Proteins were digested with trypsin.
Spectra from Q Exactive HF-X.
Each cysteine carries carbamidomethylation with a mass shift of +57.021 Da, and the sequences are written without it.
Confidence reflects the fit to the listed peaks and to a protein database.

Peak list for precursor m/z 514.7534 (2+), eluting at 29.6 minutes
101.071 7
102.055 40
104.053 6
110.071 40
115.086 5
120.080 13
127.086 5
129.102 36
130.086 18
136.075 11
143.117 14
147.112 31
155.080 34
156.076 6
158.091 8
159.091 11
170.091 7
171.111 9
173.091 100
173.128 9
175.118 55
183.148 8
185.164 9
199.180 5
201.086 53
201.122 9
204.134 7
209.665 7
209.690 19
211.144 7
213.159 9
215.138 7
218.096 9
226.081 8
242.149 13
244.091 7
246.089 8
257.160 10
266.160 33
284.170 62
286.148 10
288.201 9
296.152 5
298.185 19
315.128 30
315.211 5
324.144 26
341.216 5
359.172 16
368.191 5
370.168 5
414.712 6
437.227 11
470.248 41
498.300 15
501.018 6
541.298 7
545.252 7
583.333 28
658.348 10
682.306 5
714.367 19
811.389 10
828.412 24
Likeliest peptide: AENMLWHK (99%)
Chemical formula: C46H69N13O12S
Theoretical neutral mass: 1027.4909 Da
Precursor error: +1.3 ppm
Backbone bonds with an ion: 6 of 7
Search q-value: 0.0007
Neutral mass: 1027.492 Da
Order not fixed by the main ion series: A1-E2
Identified fragments: 102.055 is immonium E | 104.053 is immonium M | 110.071 is immonium H | 129.102 is y1-H2O | 130.086 is y1-NH3 | 147.112 is y1 | 159.091 is immonium W | 173.091 is a2 | 201.086 is b2 | 218.096 is int(NM-CO) | 226.081 is int(EN-H2O) | 244.091 is int(EN) | 246.089 is int(NM) | 266.160 is y2-H2O | 284.170 is y2 | 315.128 is b3 | 324.144 is int(WH) | 359.172 is int(NML) | 414.712 is y6(2+) | 437.227 is int(LWH) | 470.248 is y3 | 545.252 is int(NMLW) | 583.333 is y4 | 714.367 is y5 | 811.389 is y6-NH3 | 828.412 is y6